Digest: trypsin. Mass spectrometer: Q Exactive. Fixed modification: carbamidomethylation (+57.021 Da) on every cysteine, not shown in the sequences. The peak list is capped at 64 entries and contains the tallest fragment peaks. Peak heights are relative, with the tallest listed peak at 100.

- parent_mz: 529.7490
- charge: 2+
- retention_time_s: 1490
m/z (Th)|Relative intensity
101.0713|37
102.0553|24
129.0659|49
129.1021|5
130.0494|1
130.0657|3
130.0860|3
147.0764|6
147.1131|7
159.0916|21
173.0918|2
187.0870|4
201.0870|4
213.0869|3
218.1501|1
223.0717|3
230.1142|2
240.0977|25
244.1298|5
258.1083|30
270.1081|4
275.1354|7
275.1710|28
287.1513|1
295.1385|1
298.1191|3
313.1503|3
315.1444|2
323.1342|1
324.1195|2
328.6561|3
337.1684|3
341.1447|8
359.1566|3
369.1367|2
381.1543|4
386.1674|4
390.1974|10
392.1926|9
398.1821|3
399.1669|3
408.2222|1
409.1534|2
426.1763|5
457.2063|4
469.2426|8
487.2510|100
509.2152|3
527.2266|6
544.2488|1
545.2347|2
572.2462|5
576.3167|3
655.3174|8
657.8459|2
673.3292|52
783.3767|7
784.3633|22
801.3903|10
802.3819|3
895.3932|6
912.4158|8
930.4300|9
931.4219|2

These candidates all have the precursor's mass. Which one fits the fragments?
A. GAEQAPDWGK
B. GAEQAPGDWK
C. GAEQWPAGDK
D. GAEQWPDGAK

Best fit: D
In terms of matched b and y ions, the counts are 9 for A, 9 for B, 12 for C and 14 for D.

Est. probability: 99%
Peak identities:
101.07  a2
102.06  E immonium
129.07  b2
129.10  y1-H2O
130.09  y1-NH3
147.11  y1
159.09  W immonium
173.09  internal AE-CO
201.09  internal AE
213.09  internal PD
218.15  y2
230.11  a3
240.10  b3-H2O
244.13  y5++
258.11  b3
270.11  internal PDG
275.17  y3
287.15  internal QW-CO
315.14  internal QW
328.66  y6-NH3++
337.17  y6++
341.14  internal PDGA
369.14  b4-NH3
386.17  b4
390.20  y4
392.19  y7-H2O++
399.17  internal WPD
457.21  y8-NH3++
469.24  y5-H2O
487.25  y5
527.23  internal QWPD
544.25  a5
572.25  b5
655.32  y6-H2O
673.33  y6
783.38  y7-H2O
784.36  y7-NH3
801.39  y7
912.42  y8-H2O
930.43  y8